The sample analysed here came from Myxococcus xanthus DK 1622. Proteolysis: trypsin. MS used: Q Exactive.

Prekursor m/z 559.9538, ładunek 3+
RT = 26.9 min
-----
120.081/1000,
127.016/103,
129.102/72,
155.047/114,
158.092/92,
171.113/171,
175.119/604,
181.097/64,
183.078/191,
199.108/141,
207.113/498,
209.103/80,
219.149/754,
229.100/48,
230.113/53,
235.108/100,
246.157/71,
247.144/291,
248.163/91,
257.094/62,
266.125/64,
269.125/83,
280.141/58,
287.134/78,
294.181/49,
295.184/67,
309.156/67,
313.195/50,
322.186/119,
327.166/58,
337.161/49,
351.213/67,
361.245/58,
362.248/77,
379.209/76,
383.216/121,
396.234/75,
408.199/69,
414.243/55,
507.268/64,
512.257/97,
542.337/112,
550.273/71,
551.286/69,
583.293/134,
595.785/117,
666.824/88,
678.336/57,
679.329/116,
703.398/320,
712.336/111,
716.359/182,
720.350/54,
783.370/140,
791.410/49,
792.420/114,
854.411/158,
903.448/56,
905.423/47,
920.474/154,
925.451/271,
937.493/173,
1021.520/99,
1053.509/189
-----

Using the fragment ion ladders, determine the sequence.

The 3+ precursor at m/z 559.9538 corresponds to a neutral mass of 1676.840 Da.

In the y series, reading runs from the C-terminus and begins at water plus a proton (19.018):
y1 175.119: +156.101 = R
y2 246.157: +71.038 = A
y3 383.216: +137.059 = H
y4 512.257: +129.041 = E
y5 583.293: +71.036 = A
y6 712.336: +129.043 = E
y7 783.370: +71.034 = A
y8 854.411: +71.041 = A
y9 925.451: +71.040 = A
y10 1053.509: +128.058 = Q
Spacing between the final y ion and MH+: 624.34 = residues not identified by this step

These singly charged ions give only part of the sequence: <gap 624.34>QAAAEAEHAR.

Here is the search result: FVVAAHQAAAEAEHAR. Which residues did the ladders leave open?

- FVVAAH: calculated 624.338, observed 624.34
Calculated mass 1676.838 Da; observed 1676.840 Da.

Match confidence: 99%
Matched peaks:
120.081  imm F
158.092  y_1-NH3
171.113  VA internal
175.119  y_1
209.103  AH internal
219.149  a_2
246.157  y_2
247.144  b_2
266.125  HQ internal
280.141  AAH internal
337.161  AHQ internal
379.209  VAAH internal
383.216  y_3
408.199  AAHQ internal
512.257  y_4
583.293  y_5
595.785  y_11^2
666.824  y_13^2
712.336  y_6
716.359  y_14^2
783.370  y_7
854.411  y_8
925.451  y_9
1053.509  y_10